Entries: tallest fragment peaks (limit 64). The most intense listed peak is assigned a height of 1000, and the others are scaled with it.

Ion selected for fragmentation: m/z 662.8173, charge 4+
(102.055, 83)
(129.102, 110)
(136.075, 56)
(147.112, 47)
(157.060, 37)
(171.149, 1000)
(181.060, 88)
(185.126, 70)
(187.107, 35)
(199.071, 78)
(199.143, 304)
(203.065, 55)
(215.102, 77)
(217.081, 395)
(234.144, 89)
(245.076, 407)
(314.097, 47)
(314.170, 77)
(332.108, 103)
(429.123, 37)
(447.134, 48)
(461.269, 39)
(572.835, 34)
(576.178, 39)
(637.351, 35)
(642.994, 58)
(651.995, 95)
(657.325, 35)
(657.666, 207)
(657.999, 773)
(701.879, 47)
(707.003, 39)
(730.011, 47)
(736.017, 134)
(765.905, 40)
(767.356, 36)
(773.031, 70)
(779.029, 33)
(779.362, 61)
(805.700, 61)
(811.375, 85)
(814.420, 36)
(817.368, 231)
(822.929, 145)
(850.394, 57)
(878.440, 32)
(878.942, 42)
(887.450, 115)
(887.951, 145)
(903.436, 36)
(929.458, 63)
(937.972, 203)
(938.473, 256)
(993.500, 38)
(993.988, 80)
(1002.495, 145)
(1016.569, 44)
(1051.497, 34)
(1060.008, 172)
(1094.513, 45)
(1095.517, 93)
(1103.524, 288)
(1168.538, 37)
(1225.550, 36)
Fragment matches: immonium E at 102.055 | y1-H2O at 129.102 | y1 at 147.112 | a2 at 171.149 | int VD-CO at 187.107 | int ES-H2O at 199.071 | b2 at 199.143 | int SD at 203.065 | int VD at 215.102 | int ES at 217.081 | y2 at 234.144 | int DE at 245.076 | int DES-H2O at 314.097 | b3 at 314.170 | int DES at 332.108 | int DESD at 447.134 | y4 at 461.269 | y10++ at 572.835 | y11++ at 637.351 | y12++ at 701.879 | y18+++ at 707.003 | y19+++ at 736.017 | y13++ at 765.905 | y20+++ at 779.029 | y20+++ M+1 at 779.362 | b21+++ at 805.700 | y14-NH3++ at 814.420 | y21+++ at 817.368 | y14++ at 822.929 | y22+++ at 850.394 | y15-H2O++ at 878.440 | y15-NH3++ at 878.942 | y15++ at 887.450 | y15++ M+1 at 887.951 | y16-NH3++ at 929.458 | y16++ at 937.972 | y16++ M+1 at 938.473 | y17-NH3++ at 993.988 | y17++ at 1002.495 | y9 at 1016.569 | y18-NH3++ at 1051.497 | y18++ at 1060.008 | y19++ at 1103.524 | y21++ at 1225.550
Rank 1: VVDESDETENQEEKAKENLNLSK
Certainty: almost certain, 99%
PTMs: none; Mass error: -2.3 ppm; Cleavages seen: 17 of 22; Protein match: WD repeat and HMG-box DNA-binding protein 1 (WDHD1, O75717); Position in protein: 1086-1108; Species: Homo sapiens; Residues whose order the peaks leave open: A15-L19, N20-L21

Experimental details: In terms of species, the sample is from Homo sapiens. The sample: extract: whole proteome; method: triplex SILAC (light/medium/heavy), basic reversed-phase fractionation, Q Exactive; silac mix: light lenalidomide 1 uM, medium lenalidomide 10 uM, heavy DMSO; fraction: 07. Digestion of the proteins employed trypsin. Dissociation method: HCD.